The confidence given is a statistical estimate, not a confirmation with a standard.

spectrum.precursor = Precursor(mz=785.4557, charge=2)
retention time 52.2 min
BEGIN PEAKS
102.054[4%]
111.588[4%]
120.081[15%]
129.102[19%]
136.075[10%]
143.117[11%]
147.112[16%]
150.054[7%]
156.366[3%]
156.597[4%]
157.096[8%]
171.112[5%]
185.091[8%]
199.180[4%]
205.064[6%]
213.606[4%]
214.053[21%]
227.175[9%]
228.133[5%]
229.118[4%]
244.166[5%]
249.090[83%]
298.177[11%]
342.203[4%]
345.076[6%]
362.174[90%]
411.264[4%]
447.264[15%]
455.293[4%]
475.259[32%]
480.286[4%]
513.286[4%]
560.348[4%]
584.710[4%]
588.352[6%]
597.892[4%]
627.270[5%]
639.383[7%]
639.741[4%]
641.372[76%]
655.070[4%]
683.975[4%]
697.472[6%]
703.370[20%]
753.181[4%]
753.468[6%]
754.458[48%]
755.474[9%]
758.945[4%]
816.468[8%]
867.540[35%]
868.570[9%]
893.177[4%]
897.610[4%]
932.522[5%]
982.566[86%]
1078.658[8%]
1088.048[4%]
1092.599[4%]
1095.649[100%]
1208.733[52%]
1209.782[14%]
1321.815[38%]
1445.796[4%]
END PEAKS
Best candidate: TM(+15.99)LLLDILPSRGPK, 99%
Elemental formula: C70H124N18O20S | Theoretical neutral mass: 1568.8960 Da | Matched intensity: 74% | Bond coverage: 9 of 13 | Protein match: Death domain-containing protein CRADD (CRADD, P78560) | Species: Homo sapiens | Order taken from the database: T1-M2, P9-G12
What each peak is:
1095.65 y10+
362.17 b3+
982.57 y9+
249.09 b2+
641.37 y6+
1208.73 y11+
754.46 y7+
1321.82 y12+
867.54 y8+
475.26 b4+
703.37 b6+
129.10 y1-H2O+
147.11 y1+
447.26 a4+
298.18 b3-CH4SO+
227.18 internal-LL
185.09 b2-CH4SO+
244.17 y2+
199.18 internal-LL-CO
342.20 internal-LLD
229.12 internal-LD

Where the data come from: The material is from Homo sapiens. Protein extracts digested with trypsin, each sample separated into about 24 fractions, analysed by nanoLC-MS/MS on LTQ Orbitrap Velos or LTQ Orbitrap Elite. Digestion of the proteins employed trypsin. Frag. method: HCD.